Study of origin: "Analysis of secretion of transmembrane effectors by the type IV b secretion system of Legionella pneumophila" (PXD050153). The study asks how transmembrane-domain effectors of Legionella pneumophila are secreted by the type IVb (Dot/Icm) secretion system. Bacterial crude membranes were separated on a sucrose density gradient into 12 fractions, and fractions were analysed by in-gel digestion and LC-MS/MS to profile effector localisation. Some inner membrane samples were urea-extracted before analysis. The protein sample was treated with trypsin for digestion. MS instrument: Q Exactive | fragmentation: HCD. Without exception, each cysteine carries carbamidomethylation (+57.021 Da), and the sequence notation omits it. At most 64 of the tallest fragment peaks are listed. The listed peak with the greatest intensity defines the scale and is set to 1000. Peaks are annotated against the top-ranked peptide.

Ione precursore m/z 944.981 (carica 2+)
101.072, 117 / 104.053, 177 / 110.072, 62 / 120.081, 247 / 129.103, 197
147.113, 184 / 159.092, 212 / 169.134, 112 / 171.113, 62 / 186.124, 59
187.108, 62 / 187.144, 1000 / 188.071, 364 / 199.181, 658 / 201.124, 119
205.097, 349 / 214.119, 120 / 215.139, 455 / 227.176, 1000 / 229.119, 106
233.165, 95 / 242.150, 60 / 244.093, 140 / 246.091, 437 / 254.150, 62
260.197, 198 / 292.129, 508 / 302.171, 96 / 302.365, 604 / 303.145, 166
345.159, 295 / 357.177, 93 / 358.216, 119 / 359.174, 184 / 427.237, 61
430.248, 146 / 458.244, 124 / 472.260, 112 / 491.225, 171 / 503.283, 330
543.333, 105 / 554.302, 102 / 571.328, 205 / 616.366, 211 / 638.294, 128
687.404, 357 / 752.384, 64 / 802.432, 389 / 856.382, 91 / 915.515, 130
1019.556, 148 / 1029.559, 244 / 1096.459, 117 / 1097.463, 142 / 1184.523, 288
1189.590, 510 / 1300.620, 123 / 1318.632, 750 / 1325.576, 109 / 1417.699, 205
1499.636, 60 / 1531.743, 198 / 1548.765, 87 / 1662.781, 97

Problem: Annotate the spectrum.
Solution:
227.176  b(2)
1318.632  y(11)
199.181  a(2)
1189.590  y(10)
246.091  int MN
802.432  y(7)
687.404  y(6)
503.283  y(4)
345.159  int MNV
1029.559  y(9)
616.366  y(5)
571.328  b(5)
1417.699  y(12)
260.197  y(2)
1531.743  y(13)
129.103  y(1)-H2O
359.174  int LMN
147.113  y(1)
104.053  imm M
244.093  int NE
915.515  y(8)
458.244  int LMNV
1300.620  y(11)-H2O
214.119  int NV
358.216  b(3)
201.124  int VE-CO
472.260  b(4)
229.119  int VE
543.333  a(5)
554.302  b(5)-NH3
1662.781  y(14)
357.177  int LNE
186.124  int NV-CO

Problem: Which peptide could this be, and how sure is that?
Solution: ILMNVECNLDALNEIK [99%]

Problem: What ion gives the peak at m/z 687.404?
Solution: m/z 687.404 represents y(6), namely the last 6 residues (ALNEIK), charge 1+.